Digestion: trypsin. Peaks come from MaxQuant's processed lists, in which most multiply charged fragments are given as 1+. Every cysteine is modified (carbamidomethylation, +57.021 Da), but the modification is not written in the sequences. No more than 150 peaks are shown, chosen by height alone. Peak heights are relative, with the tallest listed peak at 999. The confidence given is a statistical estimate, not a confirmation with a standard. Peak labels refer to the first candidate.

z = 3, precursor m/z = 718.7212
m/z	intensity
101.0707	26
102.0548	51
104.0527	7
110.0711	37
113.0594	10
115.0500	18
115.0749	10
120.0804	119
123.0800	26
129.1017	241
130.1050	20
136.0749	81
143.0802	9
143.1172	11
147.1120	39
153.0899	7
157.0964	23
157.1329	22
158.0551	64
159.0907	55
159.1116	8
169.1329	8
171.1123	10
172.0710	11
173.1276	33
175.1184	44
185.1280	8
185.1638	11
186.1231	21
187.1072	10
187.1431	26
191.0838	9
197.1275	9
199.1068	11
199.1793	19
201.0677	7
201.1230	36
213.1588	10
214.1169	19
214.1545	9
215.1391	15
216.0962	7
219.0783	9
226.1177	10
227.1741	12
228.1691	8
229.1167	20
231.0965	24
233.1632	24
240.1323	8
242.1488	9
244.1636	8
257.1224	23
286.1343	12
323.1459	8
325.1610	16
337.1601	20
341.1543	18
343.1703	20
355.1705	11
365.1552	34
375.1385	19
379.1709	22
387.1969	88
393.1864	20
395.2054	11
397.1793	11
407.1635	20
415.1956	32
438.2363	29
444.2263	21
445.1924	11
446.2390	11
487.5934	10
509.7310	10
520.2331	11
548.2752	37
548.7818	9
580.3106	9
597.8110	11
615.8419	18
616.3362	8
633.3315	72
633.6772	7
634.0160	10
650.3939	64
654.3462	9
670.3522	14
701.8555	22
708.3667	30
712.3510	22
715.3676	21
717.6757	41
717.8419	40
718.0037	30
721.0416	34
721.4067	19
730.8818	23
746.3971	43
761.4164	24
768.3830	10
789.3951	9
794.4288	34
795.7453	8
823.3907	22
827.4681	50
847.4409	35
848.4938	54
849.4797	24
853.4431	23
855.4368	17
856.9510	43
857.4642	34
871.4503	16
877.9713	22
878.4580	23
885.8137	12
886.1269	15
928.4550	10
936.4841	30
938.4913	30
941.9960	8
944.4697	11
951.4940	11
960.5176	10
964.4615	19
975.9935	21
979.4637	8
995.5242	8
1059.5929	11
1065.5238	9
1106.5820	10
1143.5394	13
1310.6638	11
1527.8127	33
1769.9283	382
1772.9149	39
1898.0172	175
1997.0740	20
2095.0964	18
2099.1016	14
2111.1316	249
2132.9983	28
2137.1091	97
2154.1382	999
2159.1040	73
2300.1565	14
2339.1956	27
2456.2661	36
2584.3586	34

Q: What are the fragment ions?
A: 102.0548 (E immonium); 158.0551 (b1); 175.1184 (y1); 257.1224 (b2); 325.1610 (internal-REG-H2O); 343.1703 (internal-REG); 520.2331 (y4); 548.2752 (b10++); 548.7818 (b10++ iso1); 597.8110 (b11++); 654.3462 (b12++); 746.3971 (y6); 761.4164 (b14++); 847.4409 (y7); 856.9510 (y15++); 960.5176 (y8); 1059.5929 (y9); 1769.9283 (y16); 1898.0172 (y17); 1997.0740 (y18); 2154.1382 (prec)

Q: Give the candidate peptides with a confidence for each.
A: [Carbamyl]-NVKGPVREGDVLTLLESER
ID confidence: very likely
Other possibilities: nothing close

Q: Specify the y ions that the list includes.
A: y1, y4, y6, y7, y8, y9, y15, y16, y17 and y18.

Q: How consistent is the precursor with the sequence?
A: Theoretical m/z 718.7220; mass error -1.1 ppm.